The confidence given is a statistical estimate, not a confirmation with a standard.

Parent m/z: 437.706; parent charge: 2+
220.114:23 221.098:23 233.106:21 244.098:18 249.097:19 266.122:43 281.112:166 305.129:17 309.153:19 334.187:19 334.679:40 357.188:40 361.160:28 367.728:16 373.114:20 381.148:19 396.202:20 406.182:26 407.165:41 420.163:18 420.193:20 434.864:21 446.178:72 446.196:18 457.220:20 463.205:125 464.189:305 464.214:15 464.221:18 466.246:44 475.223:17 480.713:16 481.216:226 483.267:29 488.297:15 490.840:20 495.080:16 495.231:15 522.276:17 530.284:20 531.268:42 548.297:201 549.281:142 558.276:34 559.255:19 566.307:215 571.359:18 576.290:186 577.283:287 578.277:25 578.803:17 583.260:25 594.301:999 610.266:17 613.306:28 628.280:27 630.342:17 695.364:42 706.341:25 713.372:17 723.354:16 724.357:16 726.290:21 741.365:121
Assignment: QHGTGLFD
Match confidence: probable
Modifications: none
Molecular formula: C38H55N11O13
Share of listed intensity explained: 66%
Cleavages seen: 4 of 7
What each peak is:
220.114 23 none
221.098 23 none
233.106 21 none
244.098 18 none
249.097 19 b2-NH3
266.122 43 b2
281.112 166 y2
305.129 17 none
309.153 19 none
334.187 19 none
334.679 40 none
357.188 40 none
361.160 28 none
367.728 16 none
373.114 20 none
381.148 19 none
396.202 20 none
406.182 26 b4-H2O
407.165 41 b4-NH3
420.163 18 none
420.193 20 none
434.864 21 none
446.178 72 none
446.196 18 none
457.220 20 none
463.205 125 b5-H2O
464.189 305 b5-NH3
464.214 15 none
464.221 18 none
466.246 44 none
475.223 17 none
480.713 16 none
481.216 226 b5
483.267 29 none
488.297 15 none
490.840 20 none
495.080 16 none
495.231 15 none
522.276 17 none
530.284 20 none
531.268 42 none
548.297 201 none
549.281 142 none
558.276 34 none
559.255 19 none
566.307 215 a6
571.359 18 none
576.290 186 b6-H2O
577.283 287 b6-NH3
578.277 25 none
578.803 17 none
583.260 25 none
594.301 999 b6
610.266 17 none
613.306 28 none
628.280 27 none
630.342 17 none
695.364 42 none
706.341 25 none
713.372 17 a7
723.354 16 b7-H2O
724.357 16 none
726.290 21 none
741.365 121 b7

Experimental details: The sample was prepared from Mus musculus. Recorded for this sample: material: muscle; extract: endogenous peptide extract. The samples were not digested with a protease. The instrument was timsTOF HT.